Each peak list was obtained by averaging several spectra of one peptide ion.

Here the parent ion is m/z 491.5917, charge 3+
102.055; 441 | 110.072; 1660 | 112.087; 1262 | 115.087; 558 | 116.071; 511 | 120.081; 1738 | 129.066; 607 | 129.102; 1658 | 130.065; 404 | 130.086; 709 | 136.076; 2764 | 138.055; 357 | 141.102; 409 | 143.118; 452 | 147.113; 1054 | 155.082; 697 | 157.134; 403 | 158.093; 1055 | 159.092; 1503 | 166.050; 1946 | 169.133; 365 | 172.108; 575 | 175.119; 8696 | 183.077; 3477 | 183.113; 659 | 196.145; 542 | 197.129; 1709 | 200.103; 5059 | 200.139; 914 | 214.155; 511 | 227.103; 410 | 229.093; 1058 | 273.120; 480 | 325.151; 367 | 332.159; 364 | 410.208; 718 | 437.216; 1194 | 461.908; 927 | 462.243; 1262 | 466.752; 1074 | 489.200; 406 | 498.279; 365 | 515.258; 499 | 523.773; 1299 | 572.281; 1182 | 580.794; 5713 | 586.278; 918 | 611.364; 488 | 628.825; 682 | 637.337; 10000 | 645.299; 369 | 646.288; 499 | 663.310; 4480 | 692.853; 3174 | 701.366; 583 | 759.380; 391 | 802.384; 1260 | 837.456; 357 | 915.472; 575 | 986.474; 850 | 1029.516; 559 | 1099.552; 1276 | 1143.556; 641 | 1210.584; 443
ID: AQINNIRPEFDR
Match probability: 0.99
Modified residues: none; Molecular formula: C63H101N21O20; Calculated monoisotopic mass: 1471.7532 Da; Cleavages seen: 9 of 11; Species: Escherichia coli
Peaks accounted for: 175.119 y1, 437.216 y3, 663.310 y5, 332.159 y5^2+, 410.208 y6^2+, 466.752 y7^2+, 523.773 y8^2+, 580.794 y9^2+, 637.337 y10^2+, 701.366 y11^2+, 200.103 b2, 158.093 y1-NH3, 273.120 y2-NH3, 645.299 y5-H2O, 646.288 y5-NH3, 802.384 y6-NH3, 915.472 y7-NH3, 1029.516 y8-NH3, 515.258 y8-NH3^2+, 1143.556 y9-NH3, 572.281 y9-NH3^2+, 628.825 y10-NH3^2+, 692.853 y11-NH3^2+, 183.077 b2-NH3, 172.108 a2, 227.103 internal PE, 229.093 internal NN, 489.200 internal PEFD, 498.279 internal NNIR, 102.055 imm(E), 112.087 imm(R-NH3), 120.081 imm(F)

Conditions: Sample: Escherichia coli. Fragmentation type: HCD.